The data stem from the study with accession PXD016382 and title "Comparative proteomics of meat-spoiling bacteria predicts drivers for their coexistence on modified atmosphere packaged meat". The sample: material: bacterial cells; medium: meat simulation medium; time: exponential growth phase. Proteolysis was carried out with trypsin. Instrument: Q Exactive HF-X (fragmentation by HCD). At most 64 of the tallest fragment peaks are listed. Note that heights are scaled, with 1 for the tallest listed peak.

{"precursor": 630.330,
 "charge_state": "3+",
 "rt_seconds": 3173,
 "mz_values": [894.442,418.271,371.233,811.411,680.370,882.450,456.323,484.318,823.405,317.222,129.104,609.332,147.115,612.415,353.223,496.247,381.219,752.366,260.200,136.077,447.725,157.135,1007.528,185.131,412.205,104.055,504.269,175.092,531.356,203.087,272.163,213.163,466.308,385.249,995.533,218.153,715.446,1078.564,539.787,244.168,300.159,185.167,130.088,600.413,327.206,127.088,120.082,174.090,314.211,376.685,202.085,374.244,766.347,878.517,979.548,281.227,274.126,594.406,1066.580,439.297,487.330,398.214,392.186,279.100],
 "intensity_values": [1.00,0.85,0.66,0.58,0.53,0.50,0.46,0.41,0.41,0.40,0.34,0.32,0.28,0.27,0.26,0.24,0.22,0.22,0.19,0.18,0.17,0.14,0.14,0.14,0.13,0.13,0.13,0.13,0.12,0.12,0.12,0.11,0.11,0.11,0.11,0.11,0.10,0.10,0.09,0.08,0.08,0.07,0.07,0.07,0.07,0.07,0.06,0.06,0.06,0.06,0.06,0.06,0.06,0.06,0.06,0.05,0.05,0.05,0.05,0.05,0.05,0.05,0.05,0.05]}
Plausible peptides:
* KPNPEDAAALAMAIDYAK | 99%
Monoisotopic mass: 1887.9400 Da; Share of listed intensity explained: 57%; Cleavages seen: 11 of 17; Residues the ladder does not order: K1-A7
Peak assignments: b9 = 894.442, y7 = 811.411, y6 = 680.370, y8 = 882.450, b8 = 823.405, y1-H2O = 129.104, y5 = 609.332, y1 = 147.115, y4 = 496.247, y3 = 381.219, b7 = 752.366, imm Y = 136.077, b9++ = 447.725, int(AL-CO) = 157.135, b10 = 1007.528, int(AL) = 185.131, b8++ = 412.205, imm M = 104.055, b10++ = 504.269, int(AM-CO) = 175.092, int(AM) = 203.087, y9 = 995.533, y2 = 218.153, b11 = 1078.564, b11++ = 539.787, int(AID) = 300.159, y1-NH3 = 130.088, int(AAAL) = 327.206, b7++ = 376.685, int(AMA) = 274.126, y10 = 1066.580, int(IDY) = 392.186, int(DY) = 279.100